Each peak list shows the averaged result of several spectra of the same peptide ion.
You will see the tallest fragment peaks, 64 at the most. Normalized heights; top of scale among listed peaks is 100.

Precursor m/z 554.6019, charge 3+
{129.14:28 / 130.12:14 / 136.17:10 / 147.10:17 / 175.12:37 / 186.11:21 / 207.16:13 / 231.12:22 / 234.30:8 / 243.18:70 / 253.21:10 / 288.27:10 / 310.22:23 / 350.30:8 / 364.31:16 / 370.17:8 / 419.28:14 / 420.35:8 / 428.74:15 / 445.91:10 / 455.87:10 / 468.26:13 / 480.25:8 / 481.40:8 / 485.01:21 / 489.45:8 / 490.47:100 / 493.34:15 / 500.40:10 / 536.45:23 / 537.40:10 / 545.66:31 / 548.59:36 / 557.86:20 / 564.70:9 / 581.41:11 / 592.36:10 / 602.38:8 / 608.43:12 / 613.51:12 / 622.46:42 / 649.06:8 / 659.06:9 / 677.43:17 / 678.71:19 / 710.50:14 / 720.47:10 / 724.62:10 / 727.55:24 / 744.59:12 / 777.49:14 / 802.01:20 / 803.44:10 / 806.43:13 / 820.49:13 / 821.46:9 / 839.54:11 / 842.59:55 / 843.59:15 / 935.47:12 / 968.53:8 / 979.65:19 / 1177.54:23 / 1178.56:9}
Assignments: a1 = 129.14; y1 = 175.12; b4-H2O++ = 234.30; b4++ or b6+++ = 243.18; y2-H2O = 288.27; b6++ = 364.31; b3 = 370.17; y3 = 419.28; b7++ = 428.74; y7++ or b4-NH3 = 468.26; b8++ = 493.34; b9++ = 557.86; b5-NH3 = 581.41; b10-H2O++ = 613.51; b10++ = 622.46; y5 = 677.43; b6 = 727.55; b12++ or y12-H2O++ = 744.59; y6 = 806.43; y7 = 935.47; y9 = 1177.54; y9 isotope = 1178.56
Candidate: RRGDLEEEEELMR
Chance of being right: 0.99
Other candidates: n/a
Modified residues: none; Formula: C66H112N22O26S; Matched intensity: 38%; Stretches of unproven order: R1-G3, L5-E6, L11-M12

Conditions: Sample species: Zea mays. Peptide fragmentation: HCD. Expect fragment mass errors of up to 0.5 m/z.